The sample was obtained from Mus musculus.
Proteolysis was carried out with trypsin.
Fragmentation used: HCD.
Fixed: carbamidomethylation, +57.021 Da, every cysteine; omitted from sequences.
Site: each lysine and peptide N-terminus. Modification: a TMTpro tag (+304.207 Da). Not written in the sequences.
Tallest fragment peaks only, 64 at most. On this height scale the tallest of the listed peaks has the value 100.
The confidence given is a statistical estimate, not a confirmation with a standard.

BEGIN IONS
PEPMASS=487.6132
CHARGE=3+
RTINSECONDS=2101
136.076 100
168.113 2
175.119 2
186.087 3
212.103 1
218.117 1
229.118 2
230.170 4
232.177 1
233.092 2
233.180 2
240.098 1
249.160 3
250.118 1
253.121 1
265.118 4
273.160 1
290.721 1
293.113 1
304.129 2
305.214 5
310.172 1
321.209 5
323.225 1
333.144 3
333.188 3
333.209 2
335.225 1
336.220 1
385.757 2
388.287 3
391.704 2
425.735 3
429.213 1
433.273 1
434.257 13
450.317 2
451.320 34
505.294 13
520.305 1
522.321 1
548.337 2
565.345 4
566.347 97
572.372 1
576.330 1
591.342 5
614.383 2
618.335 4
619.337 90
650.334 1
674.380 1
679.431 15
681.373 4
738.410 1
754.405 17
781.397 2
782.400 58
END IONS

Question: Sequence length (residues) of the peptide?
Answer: Its length is 7 residues.

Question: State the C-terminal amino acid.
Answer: Lysine, written K.

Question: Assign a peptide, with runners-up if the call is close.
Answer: EANYIDK (confidence 99%)

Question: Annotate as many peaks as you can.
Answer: 136.076 Y immonium, 566.347 y2, 619.337 b3, 782.400 b4, 451.320 y1, 754.405 a4, 679.431 y3, 434.257 b1, 505.294 b2, 305.214 cleaved tag, 591.342 a3, 186.087 internal AN, 229.118 internal ID, 548.337 y2-H2O

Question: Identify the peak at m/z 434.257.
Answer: The m/z 434.257 peak is b1, meaning the first residue (E), charge 1+.